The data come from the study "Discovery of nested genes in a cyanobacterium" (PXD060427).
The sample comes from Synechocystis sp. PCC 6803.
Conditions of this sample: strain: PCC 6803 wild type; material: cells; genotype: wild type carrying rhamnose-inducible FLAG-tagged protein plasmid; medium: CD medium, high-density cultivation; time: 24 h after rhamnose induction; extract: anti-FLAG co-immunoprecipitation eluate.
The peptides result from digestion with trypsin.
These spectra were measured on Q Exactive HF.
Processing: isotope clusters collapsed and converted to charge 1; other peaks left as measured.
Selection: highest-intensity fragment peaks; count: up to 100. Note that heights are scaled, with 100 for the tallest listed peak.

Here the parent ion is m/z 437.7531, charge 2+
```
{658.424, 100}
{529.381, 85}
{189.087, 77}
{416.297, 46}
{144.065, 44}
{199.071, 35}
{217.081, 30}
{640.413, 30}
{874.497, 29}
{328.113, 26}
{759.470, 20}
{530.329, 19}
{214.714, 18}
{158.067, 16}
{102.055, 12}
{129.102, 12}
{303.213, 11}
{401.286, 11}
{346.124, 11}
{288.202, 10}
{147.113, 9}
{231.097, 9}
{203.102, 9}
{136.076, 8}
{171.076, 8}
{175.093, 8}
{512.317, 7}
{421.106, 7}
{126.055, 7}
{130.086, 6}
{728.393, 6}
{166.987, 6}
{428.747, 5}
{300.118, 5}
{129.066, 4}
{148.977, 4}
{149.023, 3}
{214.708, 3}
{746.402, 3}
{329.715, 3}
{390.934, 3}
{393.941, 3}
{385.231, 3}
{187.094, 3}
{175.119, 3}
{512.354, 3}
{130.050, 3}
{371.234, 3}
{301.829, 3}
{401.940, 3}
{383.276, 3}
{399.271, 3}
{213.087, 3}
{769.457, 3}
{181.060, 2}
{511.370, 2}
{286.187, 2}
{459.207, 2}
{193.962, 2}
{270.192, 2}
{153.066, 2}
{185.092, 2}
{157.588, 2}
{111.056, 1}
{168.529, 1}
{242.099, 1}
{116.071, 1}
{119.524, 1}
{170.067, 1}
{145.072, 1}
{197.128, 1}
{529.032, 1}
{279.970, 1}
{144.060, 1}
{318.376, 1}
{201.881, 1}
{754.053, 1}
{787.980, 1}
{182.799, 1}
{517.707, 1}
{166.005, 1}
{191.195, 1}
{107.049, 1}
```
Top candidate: DTELLRK
Confidence: very high, 99%
Monoisotopic mass: 873.4920 Da
Precursor mass error: -0.4 ppm
Matched intensity: 71%
Protein's organism: Synechocystis sp.
Order not shown by the fragments: none
Peak identities:
- 658.42: y5
- 529.38: y4
- 189.09: a2
- 416.30: y3
- 199.07: b2-18
- 217.08: b2
- 640.41: y5-18
- 874.50: precursor
- 328.11: b3-18
- 759.47: y6
- 102.06: immonium E
- 129.10: y1-18
- 303.21: y2
- 346.12: b3
- 147.11: y1
- 231.10: internal TE
- 203.10: internal TE-28
- 512.32: internal ELLR
- 130.09: y1-17
- 728.39: b6
- 428.75: precursor-18(2+)
- 329.72: y5(2+)
- 512.35: y4-17
- 371.23: y6-18(2+)
- 383.28: internal LLR
- 399.27: y3-17
- 213.09: internal TE-18
- 511.37: y4-18
- 286.19: y2-17
- 459.21: b4
- 270.19: internal LR